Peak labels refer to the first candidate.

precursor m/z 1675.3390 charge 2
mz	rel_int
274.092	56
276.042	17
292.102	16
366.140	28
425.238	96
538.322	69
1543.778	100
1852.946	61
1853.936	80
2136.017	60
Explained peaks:
1543.78,y14
1852.95,y17 +PPD
2136.02,y20 +PDA
425.24,b4
538.32,b5 +L
1853.94,y17 M+1
Likeliest peptide: (pyro)-QSLILSTSQTTAPDAPPDPTVDQVDDTSIVVR [0.60]

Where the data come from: Sample origin: Mus musculus. Sample details: strain: GAN-KP gastric cancer cells; material: extracellular vesicles from conditioned medium. Proteins were digested with trypsin. The peptides were measured on Q Exactive.